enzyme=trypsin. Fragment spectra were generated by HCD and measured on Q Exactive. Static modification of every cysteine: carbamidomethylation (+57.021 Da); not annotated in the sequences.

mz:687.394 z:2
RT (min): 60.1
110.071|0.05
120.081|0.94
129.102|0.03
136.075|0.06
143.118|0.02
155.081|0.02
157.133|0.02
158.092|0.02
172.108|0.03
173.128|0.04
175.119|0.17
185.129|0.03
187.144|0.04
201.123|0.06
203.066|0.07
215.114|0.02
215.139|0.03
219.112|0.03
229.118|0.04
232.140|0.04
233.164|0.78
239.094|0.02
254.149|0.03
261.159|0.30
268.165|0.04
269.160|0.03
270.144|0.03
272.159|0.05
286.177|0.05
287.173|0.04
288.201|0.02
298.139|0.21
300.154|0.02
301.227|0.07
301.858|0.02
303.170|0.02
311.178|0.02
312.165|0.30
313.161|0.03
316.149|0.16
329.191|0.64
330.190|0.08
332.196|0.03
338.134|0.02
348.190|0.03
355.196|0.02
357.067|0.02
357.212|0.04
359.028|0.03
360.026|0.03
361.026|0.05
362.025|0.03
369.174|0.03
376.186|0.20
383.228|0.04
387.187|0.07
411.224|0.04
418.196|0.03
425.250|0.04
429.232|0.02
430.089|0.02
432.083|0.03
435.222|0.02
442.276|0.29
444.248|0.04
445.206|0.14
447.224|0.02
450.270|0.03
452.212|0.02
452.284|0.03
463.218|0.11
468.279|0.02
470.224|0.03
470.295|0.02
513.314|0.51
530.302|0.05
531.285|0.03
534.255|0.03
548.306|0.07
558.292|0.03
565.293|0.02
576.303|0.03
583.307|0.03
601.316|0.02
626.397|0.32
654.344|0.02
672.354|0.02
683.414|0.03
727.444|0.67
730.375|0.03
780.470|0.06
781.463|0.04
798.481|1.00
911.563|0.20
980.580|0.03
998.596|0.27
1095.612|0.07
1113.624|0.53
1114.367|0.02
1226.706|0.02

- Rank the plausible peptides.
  {"FLDSLATLALPGR": 0.99}

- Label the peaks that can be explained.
  120.081 F immonium | 155.081 PG internal | 157.133 LA-CO internal | 158.092 y(1)-NH3 | 173.128 SL-CO internal | 175.119 y(1) | 185.129 LA internal | 187.144 TL-CO internal | 201.123 SL internal | 203.066 DS internal | 215.114 y(2)-NH3 | 215.139 TL internal | 229.118 LD internal | 232.140 y(2) | 233.164 a(2) | 254.149 SLA-H2O internal | 261.159 b(2) | 268.165 LPG internal | 272.159 SLA internal | 286.177 LAT internal | 298.139 LDS-H2O internal | 312.165 y(3)-NH3 | 316.149 LDS internal | 329.191 y(3) | 348.190 a(3) | 357.212 ATLA internal | 376.186 b(3) | 387.187 DSLA internal | 425.250 y(4)-NH3 | 429.232 LDSL internal | 435.222 a(4) | 442.276 y(4) | 445.206 b(4)-H2O | 463.218 b(4) | 513.314 y(5) | 548.306 y(11)-H2O++ | 558.292 b(5)-H2O | 576.303 b(5) | 626.397 y(6) | 727.444 y(7) | 730.375 b(7)-H2O | 780.470 y(8)-H2O | 798.481 y(8) | 911.563 y(9) | 980.580 y(10)-H2O | 998.596 y(10) | 1095.612 y(11)-H2O | 1113.624 y(11) | 1226.706 y(12)

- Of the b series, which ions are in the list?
  b2, b3, b4 and b5.